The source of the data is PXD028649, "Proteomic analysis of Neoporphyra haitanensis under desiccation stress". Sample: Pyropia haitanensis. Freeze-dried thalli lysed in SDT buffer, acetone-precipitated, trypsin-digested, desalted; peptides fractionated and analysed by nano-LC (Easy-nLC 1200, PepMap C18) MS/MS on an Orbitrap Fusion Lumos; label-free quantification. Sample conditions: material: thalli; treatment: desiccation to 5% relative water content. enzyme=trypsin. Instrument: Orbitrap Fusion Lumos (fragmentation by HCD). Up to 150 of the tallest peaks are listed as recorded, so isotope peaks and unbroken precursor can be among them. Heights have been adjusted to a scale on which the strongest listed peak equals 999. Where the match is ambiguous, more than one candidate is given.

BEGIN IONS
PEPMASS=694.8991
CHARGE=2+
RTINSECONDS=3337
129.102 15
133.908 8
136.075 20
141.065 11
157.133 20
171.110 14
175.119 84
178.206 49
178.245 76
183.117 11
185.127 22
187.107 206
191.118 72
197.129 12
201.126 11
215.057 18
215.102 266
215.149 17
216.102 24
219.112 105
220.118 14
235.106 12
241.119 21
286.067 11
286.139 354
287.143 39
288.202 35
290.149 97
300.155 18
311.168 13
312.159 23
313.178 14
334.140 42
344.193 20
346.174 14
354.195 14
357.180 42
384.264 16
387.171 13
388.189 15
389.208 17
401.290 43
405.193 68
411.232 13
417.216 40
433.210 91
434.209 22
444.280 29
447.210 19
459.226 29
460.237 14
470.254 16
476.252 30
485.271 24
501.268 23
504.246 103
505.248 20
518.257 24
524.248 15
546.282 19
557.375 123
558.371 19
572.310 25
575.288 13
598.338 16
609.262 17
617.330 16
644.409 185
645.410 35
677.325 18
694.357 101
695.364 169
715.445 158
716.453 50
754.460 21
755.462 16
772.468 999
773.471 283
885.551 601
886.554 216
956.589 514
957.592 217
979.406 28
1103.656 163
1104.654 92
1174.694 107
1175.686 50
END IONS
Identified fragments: y1 175.119, y2 288.202, y3 401.290, y5 557.375, y6 644.409, y7 715.445, y8 772.468, y9 885.551, y10 956.589, y11 1103.656, y12 1174.694, b2 215.102, b3 286.139, b4 433.210, b5 504.246, b6 617.330, y3-NH3 384.264, y8-H2O 754.460, a2 187.107, a5 476.252, AL-CO internal 157.133, AL internal 185.127, AF-CO internal 191.118, AF internal 219.112, AFA internal 290.149, AF internal+i 220.118, b3+i 287.143, b4+i 434.209, b5+i 505.248, y6+i 645.410, y7+i 716.453, y8-H2O+i 755.462, y8+i 773.471, y9+i 886.554, y10+i 957.592, y11+i 1104.654
Ranked matches:
1. DVAFALGASGVLLR: confident, 99%
Modifications: none
Chemical formula: C63H105N17O18
Monoisotopic mass: 1387.7823 Da
Explained intensity: 80%
Cleavages seen: 11 of 13
Measured neutral mass: 1387.784 Da
Order not fixed by the main ion series: D1-V2, G10-V11